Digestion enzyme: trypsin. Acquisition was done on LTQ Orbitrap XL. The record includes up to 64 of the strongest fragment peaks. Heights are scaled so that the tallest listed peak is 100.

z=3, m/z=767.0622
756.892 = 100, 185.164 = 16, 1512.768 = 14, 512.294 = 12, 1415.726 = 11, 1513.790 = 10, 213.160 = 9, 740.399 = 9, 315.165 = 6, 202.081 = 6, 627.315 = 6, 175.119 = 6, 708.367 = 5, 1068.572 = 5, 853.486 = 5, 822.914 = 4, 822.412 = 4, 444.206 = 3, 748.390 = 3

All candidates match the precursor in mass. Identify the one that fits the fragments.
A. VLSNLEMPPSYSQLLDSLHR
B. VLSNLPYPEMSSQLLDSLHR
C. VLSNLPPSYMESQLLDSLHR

Choose A, VLSNLEMPPSYSQLLDSLHR.

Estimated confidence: good, 95%
What each peak is: 175.119 y1; 185.164 a2; 202.081 int(SN); 213.160 b2; 315.165 int(LSN); 444.206 int(SNLE); 512.294 y4; 627.315 y5; 708.367 y12 2+; 740.399 y6; 756.892 y13 2+; 822.412 y14 2+; 822.914 y14 2+ 13C; 853.486 y7; 1068.572 y9; 1415.726 y12; 1512.768 y13